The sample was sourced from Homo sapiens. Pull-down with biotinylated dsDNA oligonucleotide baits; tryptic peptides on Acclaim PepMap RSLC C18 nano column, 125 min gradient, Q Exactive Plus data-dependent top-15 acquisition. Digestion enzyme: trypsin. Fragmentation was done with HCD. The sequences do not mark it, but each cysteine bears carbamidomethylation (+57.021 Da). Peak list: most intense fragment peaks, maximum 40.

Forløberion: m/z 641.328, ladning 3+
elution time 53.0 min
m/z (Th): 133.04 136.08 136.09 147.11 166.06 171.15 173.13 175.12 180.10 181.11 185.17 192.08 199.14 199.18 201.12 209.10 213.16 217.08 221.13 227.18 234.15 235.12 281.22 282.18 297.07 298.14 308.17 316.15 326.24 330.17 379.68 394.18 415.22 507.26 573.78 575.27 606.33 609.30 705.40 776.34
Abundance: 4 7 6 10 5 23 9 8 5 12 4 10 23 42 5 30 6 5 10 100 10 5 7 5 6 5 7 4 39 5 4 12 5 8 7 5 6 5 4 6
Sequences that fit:
1. AHVSPHEM(+15.99)LQAVVLCSK (99%)
Modifications: oxidation on M8; Elemental formula: C82H136N24O25S2; Intensity explained: 25%; Cleavages seen: 10 of 16; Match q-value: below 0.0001; Precursor neutral mass: 1920.962 Da; Order not fixed by the main ion series: A1-H2, S4-E7, M8-Q10
Matched peaks:
y(1) 147.11
y(2) 234.15
y(3) 394.18
y(4) 507.26
y(5) 606.33
y(6) 705.40
b(2) 209.10
b(3) 308.17
b(7) 2+ 379.68
b(10) 2+ 573.78
b(11) 2+ 609.30
a(2) 181.11
C(cam) immonium 133.04